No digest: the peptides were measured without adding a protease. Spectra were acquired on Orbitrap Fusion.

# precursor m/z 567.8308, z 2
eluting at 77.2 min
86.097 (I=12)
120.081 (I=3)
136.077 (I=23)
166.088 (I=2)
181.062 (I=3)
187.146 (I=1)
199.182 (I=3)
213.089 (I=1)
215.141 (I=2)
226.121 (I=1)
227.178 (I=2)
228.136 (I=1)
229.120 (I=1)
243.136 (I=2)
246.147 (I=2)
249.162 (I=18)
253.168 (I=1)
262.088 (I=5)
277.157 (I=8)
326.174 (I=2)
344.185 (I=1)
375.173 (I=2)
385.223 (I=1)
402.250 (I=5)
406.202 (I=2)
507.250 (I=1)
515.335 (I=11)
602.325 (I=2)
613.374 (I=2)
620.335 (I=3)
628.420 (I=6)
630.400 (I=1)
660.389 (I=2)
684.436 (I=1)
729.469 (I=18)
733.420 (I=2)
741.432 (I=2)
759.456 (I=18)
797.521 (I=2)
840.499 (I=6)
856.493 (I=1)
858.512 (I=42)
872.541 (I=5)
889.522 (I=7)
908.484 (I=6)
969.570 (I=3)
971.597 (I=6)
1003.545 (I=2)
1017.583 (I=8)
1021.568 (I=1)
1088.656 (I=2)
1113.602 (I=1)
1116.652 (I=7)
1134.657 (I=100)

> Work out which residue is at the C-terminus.
It is valine (V).

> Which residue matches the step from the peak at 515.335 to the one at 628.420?
The two peaks differ by 113.085; this matches leucine or isoleucine (L/I), residue mass 113.084.

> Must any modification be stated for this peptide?
No, none.

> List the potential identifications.
YLETLLRQV
P(correct): 99%

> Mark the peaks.
ion	m/z
immonium L/I	86.097
immonium Y	136.077
internal TL-28	187.146
internal LL-28	199.182
internal TL	215.141
internal LL	227.178
y2-18	228.136
y2-17	229.120
internal LE	243.136
y2	246.147
a2	249.162
b2	277.157
internal LET-18	326.174
internal LET	344.185
y3-17	385.223
y3	402.250
b3	406.202
b4	507.250
y4	515.335
b5-18	602.325
b5	620.335
y5	628.420
y6	729.469
b6	733.420
y7-18	840.499
y7	858.512
b7	889.522
y8	971.597
b8	1017.583
precursor	1134.657

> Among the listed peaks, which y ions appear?
y2, y3, y4, y5, y6, y7 and y8.

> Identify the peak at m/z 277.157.
At m/z 277.157: b2, corresponding to the first 2 residues (YL), charge 1+.

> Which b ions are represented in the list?
b2, b3, b4, b5, b6, b7 and b8.

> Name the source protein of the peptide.
Nck-associated protein 1 (NCKAP1, Q9Y2A7), residues 792 to 800.